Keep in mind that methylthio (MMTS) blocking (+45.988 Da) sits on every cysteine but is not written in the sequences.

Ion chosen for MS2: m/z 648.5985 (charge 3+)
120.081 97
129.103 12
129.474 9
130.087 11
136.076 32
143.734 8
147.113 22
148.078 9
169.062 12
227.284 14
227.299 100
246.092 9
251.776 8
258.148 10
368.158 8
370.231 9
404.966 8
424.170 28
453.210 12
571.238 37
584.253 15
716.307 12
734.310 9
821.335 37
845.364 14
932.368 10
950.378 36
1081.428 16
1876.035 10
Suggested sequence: EGGLNMNFMESYFCQK, confident, 99%
PTMs: only the fixed ones
Monoisotopic mass: 1942.7722 Da
Precursor error: +0.8 ppm
Backbone bonds with an ion: 8 of 15
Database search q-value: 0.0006
Protein: Desmoglein-1 (DSG1, Q02413)
Protein positions: 686-701
Precursor neutral mass: 1942.774 Da
Annotated peaks:
147.113,y1
424.170,y3
571.238,y4
734.310,y5
821.335,y6
950.378,y7
1081.428,y8
716.307,b7
129.103,y1-H2O
130.087,y1-NH3
258.148,y2-NH3
932.368,y7-H2O
169.062,b2-H2O
453.210,b5-H2O
584.253,b6-H2O
845.364,b8-H2O
246.092,internal-NM
120.081,imm F
136.076,imm Y

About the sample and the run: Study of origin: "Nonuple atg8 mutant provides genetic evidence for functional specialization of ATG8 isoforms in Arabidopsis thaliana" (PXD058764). Sampled organism(s): Arabidopsis thaliana. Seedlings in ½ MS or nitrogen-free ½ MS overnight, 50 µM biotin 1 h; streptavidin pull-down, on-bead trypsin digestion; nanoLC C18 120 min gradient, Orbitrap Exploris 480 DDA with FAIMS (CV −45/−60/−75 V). Sample conditions: strain: Col-0; material: seedlings, 7-day-old; extract: streptavidin pull-down of biotinylated proteins, on-bead trypsin digest. Cleaved with trypsin. Mass spectrometer: Orbitrap Exploris 480. Fragmentation method: HCD.